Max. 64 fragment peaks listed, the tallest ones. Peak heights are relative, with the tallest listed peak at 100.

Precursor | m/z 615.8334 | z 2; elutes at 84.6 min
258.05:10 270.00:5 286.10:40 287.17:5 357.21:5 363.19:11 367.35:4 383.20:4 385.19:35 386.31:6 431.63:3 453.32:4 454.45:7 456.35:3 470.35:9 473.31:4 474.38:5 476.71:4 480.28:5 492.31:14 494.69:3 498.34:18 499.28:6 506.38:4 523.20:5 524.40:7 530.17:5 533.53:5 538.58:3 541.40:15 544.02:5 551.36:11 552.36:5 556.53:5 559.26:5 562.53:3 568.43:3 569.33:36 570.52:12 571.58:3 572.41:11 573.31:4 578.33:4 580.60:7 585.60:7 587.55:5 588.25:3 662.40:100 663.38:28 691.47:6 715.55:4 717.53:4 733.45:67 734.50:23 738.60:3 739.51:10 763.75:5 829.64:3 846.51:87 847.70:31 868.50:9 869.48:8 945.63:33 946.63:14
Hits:
1. DGLVLAGLESEK - confident, 99%
PTMs: none; Order taken from the database: D1-L3, G7-L8, S10-K12
Fragment assignments: y6 at 662.40 | y8 at 846.51 | y7 at 733.45 | b3 at 286.10 | b6 at 569.33 | b4 at 385.19 | y9 at 945.63 | y8 13C at 847.70 | y6 13C at 663.38 | y7 13C at 734.50 | b5 at 498.34 | a6 at 541.40 | y9 13C at 946.63 | y4 at 492.31 | b6 13C at 570.52 | b6-H2O at 551.36 | y3 at 363.19 | b8 at 739.51 | a3 or y2-H2O at 258.05 | a5 at 470.35 | b9 at 868.50 | b4 13C at 386.31 | b5 13C at 499.28 | a4 at 357.21 | b6-H2O 13C at 552.36 | b5-H2O at 480.28 | y9++ at 473.31

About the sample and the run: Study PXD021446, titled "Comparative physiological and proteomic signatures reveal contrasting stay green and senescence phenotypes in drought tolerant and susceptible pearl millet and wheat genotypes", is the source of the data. The study's record names Triticum aestivum and [Pennisetum] glaucum subsp. monodii. Sample details: extract: total protein, SDS-PAGE pre-fractionated, in-gel tryptic digest. Protease: trypsin. Fragmentation by CID; spectra measured on LTQ Orbitrap Elite. The fragment scans are low resolution (about ±0.5 m/z).